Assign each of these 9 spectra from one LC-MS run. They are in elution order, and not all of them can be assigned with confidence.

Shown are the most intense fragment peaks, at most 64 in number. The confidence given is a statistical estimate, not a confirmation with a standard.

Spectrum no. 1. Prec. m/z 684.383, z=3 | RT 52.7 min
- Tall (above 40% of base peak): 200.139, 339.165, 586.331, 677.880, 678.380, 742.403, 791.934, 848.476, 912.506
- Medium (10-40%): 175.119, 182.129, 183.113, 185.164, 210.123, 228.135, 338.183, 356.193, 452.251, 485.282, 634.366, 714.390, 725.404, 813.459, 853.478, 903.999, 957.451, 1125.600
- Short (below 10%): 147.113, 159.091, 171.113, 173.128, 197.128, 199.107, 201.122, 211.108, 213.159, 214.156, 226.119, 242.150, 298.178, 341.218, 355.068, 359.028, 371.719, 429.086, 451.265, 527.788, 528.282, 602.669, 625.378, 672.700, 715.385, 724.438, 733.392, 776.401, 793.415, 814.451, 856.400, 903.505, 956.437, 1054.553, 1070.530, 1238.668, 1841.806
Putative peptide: NILLVHYNSVSHLHKM[+15.9949]K isolated at M+2 - tentative, 40% / LIEPEEVARLWGIQKNR - doubtful, 5%
Different peptides fit this precursor.
Fragment ions (top candidate): y1 (147.113), b2 (228.135), b3 (341.218), b9 2+ (527.788), b2-H2O (210.123), b2-NH3 (211.108), a2 (200.139)

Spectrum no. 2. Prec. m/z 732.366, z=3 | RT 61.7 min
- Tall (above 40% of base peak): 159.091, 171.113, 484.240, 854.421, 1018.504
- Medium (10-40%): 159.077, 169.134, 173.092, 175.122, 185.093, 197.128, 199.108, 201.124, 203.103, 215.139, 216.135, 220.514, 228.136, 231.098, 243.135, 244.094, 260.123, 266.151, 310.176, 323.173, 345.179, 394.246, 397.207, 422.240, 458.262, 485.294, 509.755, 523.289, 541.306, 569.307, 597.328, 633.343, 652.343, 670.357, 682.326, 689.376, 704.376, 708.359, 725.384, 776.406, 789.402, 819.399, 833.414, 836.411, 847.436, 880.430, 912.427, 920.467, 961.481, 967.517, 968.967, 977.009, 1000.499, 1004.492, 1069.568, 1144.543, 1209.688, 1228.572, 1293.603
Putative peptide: SKELTTEIDNN[-17.0265]IEQISSYK - doubtful, 20% / SKELTTEIDN[-17.0265]NIEQISSYK - doubtful, 20%
The fragments leave the site open.
Fragment ions (top candidate): y2 (310.176), y3 (397.207), y3 2+ (199.108), y4 (484.240), y5 (597.328), y6 (725.384), y7 (854.421), y8 (967.517), y11 (1293.603), b2 (216.135), b3 (345.179), b3 2+ (173.092), b4 (458.262), b7 (789.402), b11 (1228.572), y6-NH3 (708.359), y7-H2O (836.411), b5-H2O (541.306), b9-NH3 (1000.499)

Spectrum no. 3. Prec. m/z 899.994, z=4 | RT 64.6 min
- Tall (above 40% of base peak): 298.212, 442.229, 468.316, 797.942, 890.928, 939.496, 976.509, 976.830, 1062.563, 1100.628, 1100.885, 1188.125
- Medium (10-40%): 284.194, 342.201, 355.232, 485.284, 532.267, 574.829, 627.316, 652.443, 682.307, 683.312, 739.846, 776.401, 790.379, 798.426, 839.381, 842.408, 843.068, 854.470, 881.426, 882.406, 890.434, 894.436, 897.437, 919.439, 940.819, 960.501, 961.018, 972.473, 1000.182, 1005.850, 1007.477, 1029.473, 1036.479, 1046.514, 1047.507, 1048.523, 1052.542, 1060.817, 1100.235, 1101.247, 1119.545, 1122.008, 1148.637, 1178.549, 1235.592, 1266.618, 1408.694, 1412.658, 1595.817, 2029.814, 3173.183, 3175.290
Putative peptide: LALLGLAQPSEKPSSPSPDLPFTTPAPKKPGNPSR isolated at M+1 - fairly confident, 90%
Fragment ions: y6 (627.316), y11 (1148.637), y11 2+ (574.829), y15 2+ (797.942), y16 2+ (854.470), y20 2+ (1052.542), y23 2+ (1188.125), y27 3+ (939.496), y29 3+ (1005.850), y31 3+ (1062.563), y32 3+ (1100.235), b3 (298.212), b5 (468.316), b7 (652.443), LLG internal (284.194), ALLG internal (355.232), PSEK internal (442.229)

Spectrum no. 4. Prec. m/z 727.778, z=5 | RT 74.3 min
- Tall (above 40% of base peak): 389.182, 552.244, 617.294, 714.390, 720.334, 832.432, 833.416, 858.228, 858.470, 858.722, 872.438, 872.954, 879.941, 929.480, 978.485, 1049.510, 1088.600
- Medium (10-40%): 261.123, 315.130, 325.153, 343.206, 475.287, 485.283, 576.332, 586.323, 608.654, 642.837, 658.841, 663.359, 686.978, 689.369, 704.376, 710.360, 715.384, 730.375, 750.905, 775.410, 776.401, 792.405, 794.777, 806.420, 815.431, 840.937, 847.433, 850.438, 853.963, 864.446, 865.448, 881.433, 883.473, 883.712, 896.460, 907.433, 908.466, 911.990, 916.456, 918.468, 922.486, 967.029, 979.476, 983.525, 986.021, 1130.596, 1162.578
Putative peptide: LFDEKYKPVVLTDDQVDQALWEEQVLQKEK isolated at M+1 - tentative, 60%
Fragment ions: y9 (1130.596), y10 2+ (658.841), y11 2+ (715.384), y12 2+ (750.905), y14 2+ (872.438), y16 2+ (986.021), b14 2+ (832.432), b15 2+ (896.460), y13-NH3 2+ (806.420)

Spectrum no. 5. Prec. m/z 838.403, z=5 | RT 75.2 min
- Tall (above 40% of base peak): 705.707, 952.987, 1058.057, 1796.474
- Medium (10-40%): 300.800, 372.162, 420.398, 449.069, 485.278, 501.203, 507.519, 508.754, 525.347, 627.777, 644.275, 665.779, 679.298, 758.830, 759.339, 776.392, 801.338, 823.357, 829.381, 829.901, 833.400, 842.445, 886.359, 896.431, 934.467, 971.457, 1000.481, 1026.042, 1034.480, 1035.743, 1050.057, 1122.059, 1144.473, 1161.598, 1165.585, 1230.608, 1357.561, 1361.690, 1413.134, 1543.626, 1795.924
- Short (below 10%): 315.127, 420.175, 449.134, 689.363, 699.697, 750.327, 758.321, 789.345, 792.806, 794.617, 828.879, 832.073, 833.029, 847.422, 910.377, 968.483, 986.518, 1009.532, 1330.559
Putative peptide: VNPSQTHNNMYAWGQESGAPILTDDVSLQVFM[+15.9949]DHLKK isolated at M+1 - doubtful, 20% / VNPSQTHN[+0.9840]NMYAWGQESGAPILTDDVSLQVFM[+15.9949]DHLKK - doubtful, 10% / VN[+0.9840]PSQTHNNMYAWGQESGAPILTDDVSLQVFM[+15.9949]DHLKK - doubtful, 10% / VNPSQTHNN[+0.9840]MYAWGQESGAPILTDDVSLQVFM[+15.9949]DHLKK - doubtful, 10%
Fragment ions (top candidate): y4 (525.347), y7 (934.467), y9 (1161.598), y16 2+ (952.987), y17 2+ (1009.532), y18 2+ (1058.057), y18 3+ (705.707), y21 2+ (1165.585), b12 2+ (679.298), GQE internal (315.127), WGQ internal (372.162), WGQE internal (501.203)

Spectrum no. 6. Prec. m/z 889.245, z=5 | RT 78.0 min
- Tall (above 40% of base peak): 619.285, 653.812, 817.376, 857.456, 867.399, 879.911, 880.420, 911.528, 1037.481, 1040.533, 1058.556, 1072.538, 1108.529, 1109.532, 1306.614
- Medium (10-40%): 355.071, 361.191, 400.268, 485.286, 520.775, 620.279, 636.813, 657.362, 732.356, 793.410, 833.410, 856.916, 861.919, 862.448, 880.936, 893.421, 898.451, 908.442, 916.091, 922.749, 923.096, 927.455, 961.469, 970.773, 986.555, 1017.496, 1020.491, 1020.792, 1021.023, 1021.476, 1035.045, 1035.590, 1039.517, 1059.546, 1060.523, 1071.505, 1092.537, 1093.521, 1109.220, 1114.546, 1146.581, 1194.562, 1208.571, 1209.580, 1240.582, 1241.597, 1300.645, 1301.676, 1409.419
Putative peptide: IHYLDTTTLIEPAPRYPSPPM[+15.9949]GSVSAPNLPTAEDNLEYVR isolated at M+1 - tentative, 55%
Fragment ions: y6 (793.410), y7 (908.442), y8 (1037.481), y9 (1108.529), y10 (1209.580), y11 (1306.614), y11 2+ (653.812), b9 (1058.556), b18 2+ (1035.045), b8-H2O (927.455), b9-H2O (1040.533), b9-H2O 2+ (520.775), y9 isotope (1109.532)

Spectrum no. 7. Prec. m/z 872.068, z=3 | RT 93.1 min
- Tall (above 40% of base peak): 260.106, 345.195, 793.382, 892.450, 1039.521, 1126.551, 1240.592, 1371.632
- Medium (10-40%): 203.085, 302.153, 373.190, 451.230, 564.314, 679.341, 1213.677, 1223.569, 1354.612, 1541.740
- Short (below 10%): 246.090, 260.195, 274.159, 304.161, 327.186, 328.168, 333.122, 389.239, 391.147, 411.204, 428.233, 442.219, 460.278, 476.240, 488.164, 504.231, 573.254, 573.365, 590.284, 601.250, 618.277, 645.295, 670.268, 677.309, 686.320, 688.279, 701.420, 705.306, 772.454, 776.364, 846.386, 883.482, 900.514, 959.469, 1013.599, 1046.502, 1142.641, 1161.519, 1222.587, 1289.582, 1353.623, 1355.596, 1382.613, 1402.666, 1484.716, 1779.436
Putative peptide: IYDSPCLPEAEAM[+15.9949]FAINADGVGDAK isolated at M+1 - tentative, 40% / APARPAPDAPEDTGDSDEWVFDKK - doubtful, 10%
Different peptides fit this precursor.
Fragment ions (top candidate): y9 (846.386), y10 (959.469), b12 (1289.582)

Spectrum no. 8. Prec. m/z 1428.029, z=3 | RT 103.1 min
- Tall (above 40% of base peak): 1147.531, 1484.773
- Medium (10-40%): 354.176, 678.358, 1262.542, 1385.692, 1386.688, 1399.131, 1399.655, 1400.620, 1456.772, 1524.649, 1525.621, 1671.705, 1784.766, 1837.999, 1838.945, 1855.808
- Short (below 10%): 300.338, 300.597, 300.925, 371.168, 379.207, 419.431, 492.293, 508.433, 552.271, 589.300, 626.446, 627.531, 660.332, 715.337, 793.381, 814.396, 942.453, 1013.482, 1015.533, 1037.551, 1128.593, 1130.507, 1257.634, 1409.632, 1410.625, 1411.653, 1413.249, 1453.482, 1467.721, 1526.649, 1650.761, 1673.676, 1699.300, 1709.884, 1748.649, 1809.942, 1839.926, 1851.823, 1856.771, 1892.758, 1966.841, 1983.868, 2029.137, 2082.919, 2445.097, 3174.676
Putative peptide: NQQIFLRDIEQVPQQ[+0.9840]PTYVQALFDFDPQEDGELGFR - leaning, 65% / NQQIFLRDIEQVPQQPTYVQ[+0.9840]ALFDFDPQEDGELGFR - doubtful, 10% / NQQIFLRDIEQVPQ[+0.9840]QPTYVQALFDFDPQEDGELGFR - doubtful, 5%
The fragments leave the site open.
Fragment ions (top candidate): y3 (379.207), y4 (492.293), y6 (678.358), y7 (793.381), y10 (1147.531), y11 (1262.542), y12 (1409.632), y13 (1524.649), y14 (1671.705), y24 2+ (1399.655), b3 (371.168), b8 (1015.533), b10 (1257.634), b11 (1385.692), b12 (1484.773), b14 (1709.884), b15 (1838.945), y10-NH3 (1130.507), PTYVQA internal (660.332), b11 isotope (1386.688), y12 isotope (1410.625)

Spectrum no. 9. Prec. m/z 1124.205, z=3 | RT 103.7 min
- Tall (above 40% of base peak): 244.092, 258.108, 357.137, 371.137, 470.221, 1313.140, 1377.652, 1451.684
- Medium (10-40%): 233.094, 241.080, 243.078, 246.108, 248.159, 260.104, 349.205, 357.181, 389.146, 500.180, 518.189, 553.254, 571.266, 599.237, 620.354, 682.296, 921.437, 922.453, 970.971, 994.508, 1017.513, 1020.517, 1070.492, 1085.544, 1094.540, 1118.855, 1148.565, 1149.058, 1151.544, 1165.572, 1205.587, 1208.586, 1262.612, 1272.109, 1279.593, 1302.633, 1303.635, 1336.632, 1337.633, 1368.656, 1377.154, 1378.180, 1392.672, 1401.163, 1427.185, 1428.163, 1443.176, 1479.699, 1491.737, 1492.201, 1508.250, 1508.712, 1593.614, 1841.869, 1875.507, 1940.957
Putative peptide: no peptide assigned

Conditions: The biological source of the sample is Homo sapiens. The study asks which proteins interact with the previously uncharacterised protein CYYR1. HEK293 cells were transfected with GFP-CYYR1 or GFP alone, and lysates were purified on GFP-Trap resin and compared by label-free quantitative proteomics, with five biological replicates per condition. Cleavage enzyme: trypsin. Measured on Q Exactive HF-X (HCD).